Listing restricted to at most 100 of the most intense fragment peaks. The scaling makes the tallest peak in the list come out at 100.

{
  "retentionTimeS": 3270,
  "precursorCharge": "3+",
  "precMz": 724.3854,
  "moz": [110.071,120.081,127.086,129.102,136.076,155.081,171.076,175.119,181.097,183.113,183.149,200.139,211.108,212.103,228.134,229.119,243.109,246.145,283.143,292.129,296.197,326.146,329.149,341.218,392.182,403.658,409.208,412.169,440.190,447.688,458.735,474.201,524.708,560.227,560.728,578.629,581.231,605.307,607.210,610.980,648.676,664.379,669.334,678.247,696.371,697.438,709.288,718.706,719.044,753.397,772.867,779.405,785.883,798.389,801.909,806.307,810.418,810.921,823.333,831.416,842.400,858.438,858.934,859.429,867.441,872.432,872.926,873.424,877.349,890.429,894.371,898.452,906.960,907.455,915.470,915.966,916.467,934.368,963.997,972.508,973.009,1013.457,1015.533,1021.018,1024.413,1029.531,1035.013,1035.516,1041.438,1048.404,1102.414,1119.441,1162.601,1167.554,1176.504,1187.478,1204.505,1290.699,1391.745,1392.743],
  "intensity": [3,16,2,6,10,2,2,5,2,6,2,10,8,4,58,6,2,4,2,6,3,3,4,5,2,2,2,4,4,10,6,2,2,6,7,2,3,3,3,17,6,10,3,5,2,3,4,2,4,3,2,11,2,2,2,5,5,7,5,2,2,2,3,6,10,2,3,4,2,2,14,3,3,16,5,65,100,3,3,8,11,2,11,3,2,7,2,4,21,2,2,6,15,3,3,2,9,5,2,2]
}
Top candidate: INLPNNNTKFVHDNYVIR - near certain, 99%
Modified residues: none | Formula: C97H151N29O28 | Theoretical neutral mass: 2170.1283 Da | Error: +2.8 ppm | Explained intensity: 68% | Species: Homo sapiens | Observed mass: 2170.134 Da | Order taken from the database: N14-I17
Interpreted peaks: 110.071 is immonium H; 120.081 is immonium F; 136.076 is immonium Y; 175.119 is y1; 200.139 is a2; 211.108 is b2-NH3; 212.103 is internal-PN; 228.134 is b2; 326.146 is internal-PNN; 341.218 is b3; 440.190 is internal-PNNN; 458.735 is y7++; 610.980 is y15+++; 648.676 is y16+++; 664.379 is y5; 669.334 is internal-PNNNTK; 696.371 is y11++; 718.706 is precursor-NH3+++; 719.044 is precursor-NH3+++ M+1; 753.397 is y12++; 779.405 is y6; 801.909 is y13-NH3++; 810.418 is y13++; 810.921 is y13++ M+1; 858.438 is y14-H2O++; 858.934 is y14-NH3++; 867.441 is y14++; 898.452 is y7-H2O; 906.960 is y15-H2O++; 907.455 is y15-NH3++; 915.966 is y15++; 916.467 is y7; 963.997 is y16-NH3++; 972.508 is y16++; 973.009 is y16++ M+1; 1015.533 is y8; 1021.018 is y17-NH3++; 1029.531 is y17++; 1162.601 is y9; 1290.699 is y10; 1391.745 is y11; 1392.743 is b12

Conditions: Sample species: Homo sapiens. Sample details: extract: HLA-I bound peptides (immunoprecipitation). Protease: none. MS/MS on Orbitrap Fusion Lumos, fragmentation by HCD.